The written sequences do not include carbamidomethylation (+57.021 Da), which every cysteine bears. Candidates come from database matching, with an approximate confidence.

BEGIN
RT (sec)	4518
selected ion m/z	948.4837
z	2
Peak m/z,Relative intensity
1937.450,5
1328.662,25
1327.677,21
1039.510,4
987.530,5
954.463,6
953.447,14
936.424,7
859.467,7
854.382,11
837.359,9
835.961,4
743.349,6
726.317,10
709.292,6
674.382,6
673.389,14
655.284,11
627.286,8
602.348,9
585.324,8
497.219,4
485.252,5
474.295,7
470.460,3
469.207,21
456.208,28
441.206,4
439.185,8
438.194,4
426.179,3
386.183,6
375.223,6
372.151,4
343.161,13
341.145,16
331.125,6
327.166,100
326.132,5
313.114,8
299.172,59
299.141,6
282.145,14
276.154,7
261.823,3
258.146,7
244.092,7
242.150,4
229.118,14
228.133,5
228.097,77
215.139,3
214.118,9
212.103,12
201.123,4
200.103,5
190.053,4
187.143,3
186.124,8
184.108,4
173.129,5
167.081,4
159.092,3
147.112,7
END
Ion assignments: y1 147.112, y2 276.154, y3 375.223, y4 474.295, y5 602.348, y6 673.389, y7 859.467, y8 987.530, y11 1327.677, b2 228.097, b3 327.166, b4 456.208, y2-H2O 258.146, y5-NH3 585.324, b4-H2O 438.194, b4-NH3 439.185, a2 200.103, a3 299.172, internal PN-CO 184.108, internal NV-CO 186.124, internal VE-CO 201.123, internal PN 212.103, internal NV 214.118, internal QV 228.133, internal VE 229.118, internal NE 244.092, internal PNE 341.145, internal NVE 343.161, internal NEQ 372.151, internal QWA 386.183, internal PNEQ 469.207, internal WAQV 485.252, internal PNEQW 655.284, internal PNEQWA 726.317, Imm-W 159.092
ID: [Acetyl]-ANVEIPNEQWAQVVEK
Match confidence: 0.90
Molecular formula: C84H130N22O28; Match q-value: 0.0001; Measured neutral mass: 1894.953 Da

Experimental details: The biological source of the sample is Madurella mycetomatis. Conditions of this sample: strain: MM55; material: mycelia; treatment: iron limitation; time: 7 days; medium: iron-deplete yeast nitrogen base with glucose and glutamine, pH 6.5; extract: SDS lysate, FASP tryptic digest. Peptides were produced with trypsin as the protease. Instrument used: Q Exactive. Fragmentation used: HCD.